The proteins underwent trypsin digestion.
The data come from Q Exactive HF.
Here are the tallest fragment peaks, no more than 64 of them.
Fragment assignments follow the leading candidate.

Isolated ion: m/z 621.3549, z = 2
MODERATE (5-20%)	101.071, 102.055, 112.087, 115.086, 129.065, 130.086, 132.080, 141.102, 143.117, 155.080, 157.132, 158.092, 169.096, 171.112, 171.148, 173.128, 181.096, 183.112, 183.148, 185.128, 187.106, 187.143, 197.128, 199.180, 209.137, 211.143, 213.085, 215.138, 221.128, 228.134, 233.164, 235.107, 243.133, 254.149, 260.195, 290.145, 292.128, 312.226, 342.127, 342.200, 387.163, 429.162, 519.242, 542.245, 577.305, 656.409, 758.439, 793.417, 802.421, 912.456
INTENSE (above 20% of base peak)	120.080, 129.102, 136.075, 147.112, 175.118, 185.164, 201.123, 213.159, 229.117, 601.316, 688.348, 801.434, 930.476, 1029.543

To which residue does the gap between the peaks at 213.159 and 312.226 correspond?
Spacing 99.067 -> valine (V), residue mass 99.068.

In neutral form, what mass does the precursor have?
That works out to 1240.695 Da: (m/z − 1.00728) × 2.

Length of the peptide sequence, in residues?
11 residues long.

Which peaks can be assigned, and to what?
ion	m/z
immonium E	102.055
y1-H2O	129.102
y1-NH3	130.086
y1	147.112
a2	185.164
b2	213.159
y2	260.195
b3	312.226
internal PDE	342.127
internal VEI	342.200
internal SPDE	429.162
y5	601.316
y6	688.348
y7	801.434
y8-H2O	912.456
y8	930.476
y9	1029.543

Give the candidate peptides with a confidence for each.
LVVEISPDEIK
How sure: 99%

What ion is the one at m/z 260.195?
It is y2 at m/z 260.195: the last 2 residues (IK), charge 1+.